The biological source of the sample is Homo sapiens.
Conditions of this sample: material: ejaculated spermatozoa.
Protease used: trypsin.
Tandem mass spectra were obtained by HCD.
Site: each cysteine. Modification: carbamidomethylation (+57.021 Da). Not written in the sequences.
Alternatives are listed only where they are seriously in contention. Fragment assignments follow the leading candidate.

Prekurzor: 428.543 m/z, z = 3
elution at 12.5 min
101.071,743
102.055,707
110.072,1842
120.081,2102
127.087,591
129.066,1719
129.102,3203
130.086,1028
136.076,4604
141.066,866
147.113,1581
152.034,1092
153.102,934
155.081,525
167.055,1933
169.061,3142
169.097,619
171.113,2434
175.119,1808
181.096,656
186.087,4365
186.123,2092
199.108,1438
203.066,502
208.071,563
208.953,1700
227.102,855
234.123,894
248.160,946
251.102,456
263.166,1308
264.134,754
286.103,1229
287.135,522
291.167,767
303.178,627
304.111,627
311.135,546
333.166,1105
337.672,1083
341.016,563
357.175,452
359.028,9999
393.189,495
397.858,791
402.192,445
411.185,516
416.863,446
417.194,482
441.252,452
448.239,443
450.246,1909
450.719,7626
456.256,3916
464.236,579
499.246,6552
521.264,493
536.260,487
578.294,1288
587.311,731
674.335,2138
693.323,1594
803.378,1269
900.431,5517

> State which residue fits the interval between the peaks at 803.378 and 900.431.
Peak-to-peak difference 97.053; matches proline (P), residue mass 97.053.

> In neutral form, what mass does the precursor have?
With 1.00728 as the proton mass, (m/z − 1.00728) × 3 = 1282.607 Da.

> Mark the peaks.
Imm-Q at 101.071 | Imm-E at 102.055 | Imm-H at 110.072 | Imm-F at 120.081 | b2-NH3 at 169.061 | int TP-CO at 171.113 | y1 at 175.119 | int TP-H2O at 181.096 | b2 at 186.087 | int TP at 199.108 | int PE at 227.102 | b3 at 287.135 | y2 at 303.178 | y8^3 at 333.166 | y5^2 at 337.672 | y6-H2O^2 at 393.189 | y6^2 at 402.192 | int PPES at 411.185 | y3 at 450.246 | y7^2 at 450.719 | y8^2 at 499.246 | y5 at 674.335 | y6 at 803.378 | y7 at 900.431

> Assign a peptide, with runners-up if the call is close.
GQTPPESHFQR
Certainty: almost certain, 99%